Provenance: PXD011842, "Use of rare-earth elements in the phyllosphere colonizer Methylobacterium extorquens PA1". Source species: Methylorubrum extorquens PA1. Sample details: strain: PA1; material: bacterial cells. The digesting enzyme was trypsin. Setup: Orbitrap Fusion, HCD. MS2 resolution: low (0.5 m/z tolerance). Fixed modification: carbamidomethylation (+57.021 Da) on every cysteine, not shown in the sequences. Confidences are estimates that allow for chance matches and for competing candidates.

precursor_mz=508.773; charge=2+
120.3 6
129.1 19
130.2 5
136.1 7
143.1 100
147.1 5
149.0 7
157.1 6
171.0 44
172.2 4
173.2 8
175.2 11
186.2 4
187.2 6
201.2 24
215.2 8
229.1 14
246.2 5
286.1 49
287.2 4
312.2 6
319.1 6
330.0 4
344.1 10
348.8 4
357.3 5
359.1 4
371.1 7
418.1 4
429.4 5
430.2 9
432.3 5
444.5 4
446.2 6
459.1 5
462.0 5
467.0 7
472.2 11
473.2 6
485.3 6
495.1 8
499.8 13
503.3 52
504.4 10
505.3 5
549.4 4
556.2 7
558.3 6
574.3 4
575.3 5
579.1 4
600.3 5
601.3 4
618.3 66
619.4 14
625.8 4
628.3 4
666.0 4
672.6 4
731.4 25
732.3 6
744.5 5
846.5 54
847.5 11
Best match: GIDLDGSLAR [confident]
PTMs: none | Calculated mass: 1015.5298 Da | Matched intensity: 65% | Cleavages seen: 7 of 9 | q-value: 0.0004 | Precursor neutral mass: 1015.531 Da
Assignments: 175.2 is y1, 246.2 is y2, 446.2 is y4, 503.3 is y5, 618.3 is y6, 731.4 is y7, 846.5 is y8, 171.0 is b2, 286.1 is b3, 157.1 is y1-18, 229.1 is y2-17, 485.3 is y5-18, 600.3 is y6-18, 143.1 is a2, 371.1 is a4, 499.8 is precursor-18^2, 504.4 is y5 isotope, 619.4 is y6 isotope, 732.3 is y7 isotope, 847.5 is y8 isotope